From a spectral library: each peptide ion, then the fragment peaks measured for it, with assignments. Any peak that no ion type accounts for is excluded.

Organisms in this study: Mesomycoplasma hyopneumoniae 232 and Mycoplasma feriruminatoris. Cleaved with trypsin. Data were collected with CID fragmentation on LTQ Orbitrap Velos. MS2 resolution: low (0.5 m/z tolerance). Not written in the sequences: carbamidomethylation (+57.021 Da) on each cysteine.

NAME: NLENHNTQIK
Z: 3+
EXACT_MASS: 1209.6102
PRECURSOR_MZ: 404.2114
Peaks
200.11 = 14% (a2)
228.10 = 7% (b2)
427.89 = 19% (y7^2)
483.44 = 58% (y8-18^2)
489.34 = 2% (y4)
492.40 = 100% (y8^2)
548.95 = 19% (y9^2)
603.39 = 3% (y5)
Match confidence: confident, 99%

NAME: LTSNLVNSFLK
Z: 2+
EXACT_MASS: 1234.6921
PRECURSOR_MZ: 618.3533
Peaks
187.13 = 3% (a2)
215.08 = 6% (b2)
260.16 = 3% (y2)
284.16 = 4% (b3-18)
398.24 = 3% (b4-18)
399.17 = 4% (b4-17)
407.25 = 6% (y3)
416.17 = 6% (b4)
494.29 = 23% (y4)
495.31 = 3% (y4 isotope)
502.43 = 40% (y9-18^2)
511.32 = 13% (b5-18 or y9^2)
512.28 = 14% (b5-17)
529.31 = 14% (b5)
590.41 = 4% (y5-18)
690.42 = 4% (y6-17)
707.40 = 100% (y6)
708.39 = 23% (y6 isotope)
742.49 = 3% (b7)
820.49 = 23% (y7)
934.63 = 14% (y8)
935.54 = 4% (y8 isotope)
1004.64 = 7% (y9-17)
1021.57 = 60% (y9)
1022.57 = 15% (y9 isotope)
1089.66 = 3% (b10)
1122.75 = 6% (y10)
Match confidence: confident, 99%

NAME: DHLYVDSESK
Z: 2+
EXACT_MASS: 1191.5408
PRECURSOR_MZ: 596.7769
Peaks
225.06 = 5% (a2)
234.18 = 13% (y2)
253.02 = 53% (b2)
348.13 = 14% (b3-18)
366.11 = 44% (b3)
367.14 = 7% (b3 isotope)
450.17 = 30% (y4)
451.20 = 7% (y4 isotope)
501.26 = 7% (a4)
511.25 = 7% (b4-18)
529.18 = 13% (b4)
539.41 = 37% (y9^2)
548.17 = 7% (y5-17)
565.18 = 17% (y5)
628.26 = 9% (b5)
664.29 = 30% (y6)
665.28 = 10% (y6 isotope)
725.35 = 4% (b6-18)
743.32 = 13% (b6)
744.37 = 4% (b6 isotope)
827.35 = 100% (y7)
828.35 = 33% (y7 isotope)
923.44 = 5% (y8-17)
940.40 = 62% (y8)
941.45 = 42% (y8 isotope)
959.45 = 11% (b8)
Match confidence: confident, 99%

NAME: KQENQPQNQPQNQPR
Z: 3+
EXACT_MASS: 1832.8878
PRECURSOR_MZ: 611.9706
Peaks
272.17 = 9% (y2)
370.30 = 29% (y6^2)
400.34 = 5% (y3)
427.38 = 6% (b7^2)
483.27 = 7% (b4-17)
484.37 = 11% (b8^2)
491.43 = 8% (y8^2)
500.34 = 6% (b4)
514.24 = 12% (y4)
548.43 = 77% (b9^2)
555.53 = 5% (y9^2)
628.34 = 28% (b5)
629.48 = 10% (b5 isotope)
642.47 = 6% (y5)
667.89 = 4% (y11^2)
717.77 = 5% (b12^2)
724.83 = 6% (y12^2)
725.45 = 5% (b6)
739.44 = 100% (y6)
740.44 = 39% (y6 isotope)
782.11 = 18% (b13^2)
853.48 = 11% (b7 or y14^2)
867.57 = 8% (y7)
981.58 = 8% (y8)
1095.53 = 8% (b9)
Match confidence: confident, 99%

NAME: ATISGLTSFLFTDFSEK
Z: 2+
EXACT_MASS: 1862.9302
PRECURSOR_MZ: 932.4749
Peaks
510.34 = 6% (y4)
525.33 = 14% (b6-18)
625.13 = 15% (y5)
626.40 = 8% (b7-18)
726.28 = 28% (y6)
727.48 = 8% (y6 isotope)
846.56 = 7% (y15^2)
860.39 = 31% (b9-18)
873.40 = 100% (y7)
874.46 = 32% (y7 isotope)
878.61 = 6% (b9)
969.49 = 12% (y8-17)
973.50 = 13% (b10-18)
974.49 = 8% (b10-18 isotope)
986.54 = 57% (y8)
1133.70 = 37% (y9)
1134.65 = 25% (y9 isotope)
1138.81 = 8% (b11)
1220.76 = 27% (y10)
1221.61 = 32% (b12-18)
1239.76 = 9% (b12)
1321.73 = 50% (y11)
1322.75 = 14% (y11 isotope)
1354.77 = 7% (b13)
1491.88 = 8% (y13)
1492.78 = 8% (y13 isotope)
1501.82 = 6% (b14)
1578.85 = 9% (y14)
1579.91 = 8% (y14 isotope)
Match confidence: confident, 99%

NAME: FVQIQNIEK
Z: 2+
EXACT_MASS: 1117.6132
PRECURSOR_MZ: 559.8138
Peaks
219.07 = 30% (a2)
247.10 = 24% (b2)
258.15 = 8% (y2-18)
276.15 = 13% (y2)
375.16 = 43% (b3)
427.86 = 71% (y7-18^2)
486.24 = 14% (y4-17 or y8^2)
488.28 = 15% (b4)
503.27 = 38% (y4)
613.36 = 8% (y5-18)
614.35 = 8% (y5-17)
616.29 = 14% (b5)
631.31 = 55% (y5)
632.36 = 14% (y5 isotope)
744.42 = 72% (y6)
745.42 = 25% (y6 isotope)
825.43 = 27% (b7-18)
826.50 = 11% (b7-18 isotope)
843.39 = 16% (b7)
872.49 = 100% (y7)
873.49 = 34% (y7 isotope)
972.53 = 15% (b8)
Match confidence: confident, 99%